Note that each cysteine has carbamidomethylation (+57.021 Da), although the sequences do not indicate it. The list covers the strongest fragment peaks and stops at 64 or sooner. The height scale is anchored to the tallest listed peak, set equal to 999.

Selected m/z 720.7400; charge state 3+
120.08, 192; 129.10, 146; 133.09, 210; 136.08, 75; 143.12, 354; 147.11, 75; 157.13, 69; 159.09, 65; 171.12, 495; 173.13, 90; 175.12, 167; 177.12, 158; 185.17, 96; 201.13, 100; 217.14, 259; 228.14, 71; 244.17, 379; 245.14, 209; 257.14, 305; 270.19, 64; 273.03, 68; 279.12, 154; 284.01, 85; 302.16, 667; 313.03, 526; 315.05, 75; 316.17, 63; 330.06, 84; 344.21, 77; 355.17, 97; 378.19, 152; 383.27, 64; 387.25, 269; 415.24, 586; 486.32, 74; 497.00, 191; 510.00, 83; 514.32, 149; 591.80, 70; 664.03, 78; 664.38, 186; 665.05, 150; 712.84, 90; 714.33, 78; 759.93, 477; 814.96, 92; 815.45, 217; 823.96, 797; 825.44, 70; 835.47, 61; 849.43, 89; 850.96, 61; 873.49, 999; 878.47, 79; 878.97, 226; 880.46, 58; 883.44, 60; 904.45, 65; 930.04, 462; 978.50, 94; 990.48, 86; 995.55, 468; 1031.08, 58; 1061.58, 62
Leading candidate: VAMLVQGNWVVKSDILYPK
Confidence in the match: very strong, 99%
Molecular formula: C101H162N24O26S | Calculated mass: 2159.1813 Da | Precursor error: +7.8 ppm | Bonds covered: 9 of 18 | Taxon: Homo sapiens | Observed mass: 2159.198 Da | Order taken from the database: G7-K12, S13-Y17
Marked peaks: y1 147.11; y2 244.17; y7 835.47; y13^2 759.93; y14^2 823.96; y15^2 873.49; y16^2 930.04; y17^2 995.55; y18^2 1031.08; b2 171.12; b3 302.16; b4 415.24; b5 514.32; y1-18 129.10; y14-18^2 814.96; y14-17^2 815.45; a2 143.12; a4 387.25; a5 486.32; internal ML-28 217.14; internal VQ 228.14; internal ML 245.14; internal AML 316.17; internal MLV 344.21; imm. Y 136.08; imm. W 159.09

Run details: The biological source of the sample is Homo sapiens. The sample was digested using trypsin. Fragmentation was done with HCD.